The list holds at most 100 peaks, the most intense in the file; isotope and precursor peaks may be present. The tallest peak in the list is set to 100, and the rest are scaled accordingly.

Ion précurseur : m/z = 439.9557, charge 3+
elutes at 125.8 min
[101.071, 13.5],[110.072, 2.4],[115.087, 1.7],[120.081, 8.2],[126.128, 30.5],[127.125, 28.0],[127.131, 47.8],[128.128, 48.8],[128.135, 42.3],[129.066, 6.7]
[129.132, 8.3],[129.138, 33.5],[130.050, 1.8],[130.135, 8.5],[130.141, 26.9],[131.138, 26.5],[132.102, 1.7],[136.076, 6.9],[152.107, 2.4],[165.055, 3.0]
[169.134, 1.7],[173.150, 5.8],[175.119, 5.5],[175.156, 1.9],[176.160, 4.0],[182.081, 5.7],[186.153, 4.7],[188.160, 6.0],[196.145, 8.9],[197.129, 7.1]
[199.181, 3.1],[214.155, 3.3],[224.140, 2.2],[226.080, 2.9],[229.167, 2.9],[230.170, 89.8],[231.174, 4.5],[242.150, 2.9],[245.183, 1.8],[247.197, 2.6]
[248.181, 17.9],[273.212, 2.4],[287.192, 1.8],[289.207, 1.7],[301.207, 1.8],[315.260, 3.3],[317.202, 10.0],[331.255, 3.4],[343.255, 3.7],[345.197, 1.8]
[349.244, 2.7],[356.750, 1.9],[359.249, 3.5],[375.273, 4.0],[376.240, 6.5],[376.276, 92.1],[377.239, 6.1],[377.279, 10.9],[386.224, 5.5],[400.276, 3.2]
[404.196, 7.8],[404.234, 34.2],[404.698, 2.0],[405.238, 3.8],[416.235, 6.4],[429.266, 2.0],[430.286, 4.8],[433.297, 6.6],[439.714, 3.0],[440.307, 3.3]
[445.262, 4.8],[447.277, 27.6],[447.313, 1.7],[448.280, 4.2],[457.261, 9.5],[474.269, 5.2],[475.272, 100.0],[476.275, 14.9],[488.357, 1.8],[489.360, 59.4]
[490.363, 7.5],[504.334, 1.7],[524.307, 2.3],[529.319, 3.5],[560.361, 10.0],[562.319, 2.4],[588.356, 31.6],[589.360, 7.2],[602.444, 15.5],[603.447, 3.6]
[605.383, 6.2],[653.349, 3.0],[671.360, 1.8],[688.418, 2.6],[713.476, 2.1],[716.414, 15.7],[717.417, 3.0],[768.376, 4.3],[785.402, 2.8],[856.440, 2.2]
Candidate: [TMT6plex]-SSAIQILK[TMT6plex] 99%
PTMs: a TMT 6/10/11-plex tag on the N-terminus and a TMT 6/10/11-plex tag on K8; Formula: C54[13C]8H110N12[15N]2O16; Precursor error: +1.5 ppm; Matched intensity: 79%; Bonds covered: 7 of 7; Neutral mass: 1316.845 Da; Stretches of unproven order: none
Assignments:
* 101.07 = Q immonium
* 126.13 = reporter
* 127.13 = reporter
* 127.13 = reporter
* 128.13 = reporter
* 128.14 = reporter
* 129.13 = reporter
* 129.14 = reporter
* 130.14 = reporter
* 130.14 = reporter
* 131.14 = reporter
* 214.16 = int. IQ-CO
* 230.17 = tag ion
* 231.17 = tag ion iso1
* 242.15 = int. IQ
* 245.18 = y2^2+
* 289.21 = a1
* 317.20 = b1
* 359.25 = y1-NH3
* 376.24 = a2
* 376.28 = y1
* 377.28 = y1 iso1
* 386.22 = b2-H2O
* 404.23 = b2
* 405.24 = b2 iso1
* 447.28 = a3
* 448.28 = a3 iso1
* 457.26 = b3-H2O
* 475.27 = b3
* 476.28 = b3 iso1
* 489.36 = y2
* 490.36 = y2 iso1
* 560.36 = a4
* 588.36 = b4
* 589.36 = b4 iso1
* 602.44 = y3
* 603.45 = y3 iso1
* 688.42 = a5
* 713.48 = y4-NH3
* 716.41 = b5
* 717.42 = b5 iso1

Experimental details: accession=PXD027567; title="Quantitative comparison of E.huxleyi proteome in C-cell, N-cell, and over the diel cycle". Sample source (organism): Emiliania huxleyi. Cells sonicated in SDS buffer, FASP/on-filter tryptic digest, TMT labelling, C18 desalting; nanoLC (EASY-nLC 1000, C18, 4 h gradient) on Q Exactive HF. Protease: trypsin. Run on Q Exactive HF, fragmented with HCD.